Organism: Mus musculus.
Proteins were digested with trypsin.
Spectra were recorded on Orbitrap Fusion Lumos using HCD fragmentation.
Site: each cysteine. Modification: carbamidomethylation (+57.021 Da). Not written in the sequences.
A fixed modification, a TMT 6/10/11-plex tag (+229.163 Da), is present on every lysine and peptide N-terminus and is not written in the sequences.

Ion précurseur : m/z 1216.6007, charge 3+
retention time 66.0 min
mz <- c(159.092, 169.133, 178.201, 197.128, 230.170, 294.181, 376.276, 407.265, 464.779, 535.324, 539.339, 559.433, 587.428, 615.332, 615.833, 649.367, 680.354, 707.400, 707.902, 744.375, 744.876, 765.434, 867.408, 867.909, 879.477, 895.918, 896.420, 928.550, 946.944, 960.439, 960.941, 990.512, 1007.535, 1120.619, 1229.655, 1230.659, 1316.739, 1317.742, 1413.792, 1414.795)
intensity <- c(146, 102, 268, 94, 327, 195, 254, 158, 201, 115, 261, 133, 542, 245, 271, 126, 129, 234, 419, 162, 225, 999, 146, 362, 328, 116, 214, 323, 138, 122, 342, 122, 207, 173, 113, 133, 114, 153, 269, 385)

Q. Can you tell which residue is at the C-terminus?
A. Lysine (K)

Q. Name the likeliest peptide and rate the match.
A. KPEDWDEEMDGEWEPPVIQNPEYK
P(correct): 0.99
Competing matches: none

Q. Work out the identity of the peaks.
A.
m/z 159.09: W immonium
m/z 169.13: PV-CO internal
m/z 197.13: PV internal
m/z 230.17: whole tag
m/z 294.18: PPV internal
m/z 376.28: y(1)
m/z 407.27: b(3)++
m/z 464.78: b(4)++
m/z 535.32: PPVIQ internal
m/z 539.34: y(2)
m/z 559.43: a(1)
m/z 587.43: b(1)
m/z 615.33: b(6)++
m/z 615.83: b(6)++ isotope
m/z 649.37: PPVIQN internal
m/z 707.40: y(10)++
m/z 744.38: b(8)++
m/z 744.88: b(8)++ isotope
m/z 765.43: y(4)
m/z 867.41: b(10)++
m/z 879.48: y(5)
m/z 895.92: b(11)++
m/z 896.42: b(11)++ isotope
m/z 928.55: b(4)
m/z 960.44: b(12)++
m/z 990.51: y(6)-NH3
m/z 1007.54: y(6)
m/z 1120.62: y(7)
m/z 1229.66: b(6)
m/z 1230.66: b(6) isotope
m/z 1316.74: y(9)
m/z 1317.74: y(9) isotope
m/z 1413.79: y(10)
m/z 1414.80: y(10) isotope

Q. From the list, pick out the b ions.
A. b1, b3, b4, b6, b8, b10, b11 and b12.

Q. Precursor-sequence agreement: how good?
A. Error in ppm: +1.5 (calculated m/z 1216.5988).